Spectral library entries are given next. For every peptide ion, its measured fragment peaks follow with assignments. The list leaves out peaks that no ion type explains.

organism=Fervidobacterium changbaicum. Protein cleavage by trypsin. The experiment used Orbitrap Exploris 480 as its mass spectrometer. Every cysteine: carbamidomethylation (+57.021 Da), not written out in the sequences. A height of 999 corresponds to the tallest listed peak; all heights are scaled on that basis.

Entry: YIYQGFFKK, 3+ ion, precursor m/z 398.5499
• (136.076; 999) = Imm-Y
• (120.081; 232) = Imm-F
• (249.159; 221) = a2
• (129.102; 221) = y1-H2O
• (626.367; 101) = y5
• (147.113; 74) = y1
• (130.086; 61) = y1-NH3
• (737.399; 57) = y6-NH3
• (276.171; 55) = internal-FK
• (292.129; 46) = internal-YQ
• (275.206; 39) = y2
• (754.424; 37) = y6
• (369.203; 36) = y6-NH3++
• (917.490; 35) = y7
• (422.274; 28) = y3
• (277.155; 27) = b2
• (333.156; 19) = internal-QGF
• (349.150; 14) = internal-YQG
• (459.248; 14) = y7++
ID confidence: confident

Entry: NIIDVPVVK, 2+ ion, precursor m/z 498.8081
• (200.139; 999) = a2
• (442.302; 389) = y4
• (769.481; 309) = y7
• (228.134; 220) = b2
• (541.369; 191) = y5
• (656.398; 180) = y6
• (197.128; 178) = internal-VP
• (296.197; 117) = internal-VPV
• (246.181; 111) = y2
• (129.102; 94) = y1-H2O
• (169.133; 63) = internal-VP-CO
• (425.239; 57) = internal-IDVP
• (147.113; 50) = y1
• (312.155; 31) = internal-DVP
• (411.223; 30) = internal-DVPV
• (328.185; 25) = internal-IDV
ID confidence: confident

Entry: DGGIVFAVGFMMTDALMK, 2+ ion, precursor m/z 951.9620
• (343.161; 999) = b4
• (230.077; 894) = b3
• (1144.519; 793) = y10
• (315.166; 680) = a4
• (1461.703; 447) = y13
• (1314.620; 383) = y12
• (1243.589; 360) = y11
• (809.384; 251) = y7
• (442.229; 242) = b5
• (940.437; 219) = y8
• (318.181; 218) = internal-VFA
• (678.350; 218) = y6
• (462.277; 217) = y4
• (660.334; 204) = b7
• (1087.497; 186) = y9
• (228.133; 156) = internal-GGI
• (278.152; 144) = y2
• (577.301; 136) = y5
• (120.081; 130) = Imm-F
• (247.144; 124) = internal-VF
• (1561.768; 121) = y14 13C
• (632.343; 113) = a7
• (1560.764; 110) = y14
• (414.231; 109) = a5
• (327.203; 102) = internal-GGIV
• (589.290; 100) = b6
• (375.202; 88) = internal-FAVG
• (219.149; 86) = internal-VF-CO
• (391.236; 77) = y3
• (173.055; 72) = b2
• (147.112; 72) = y1
• (129.102; 53) = y1-H2O
• (219.113; 53) = internal-FA
• (642.329; 51) = b7-H2O
• (467.178; 49) = internal-GFMM
• (336.137; 49) = internal-GFM
• (130.086; 46) = y1-NH3
ID confidence: confident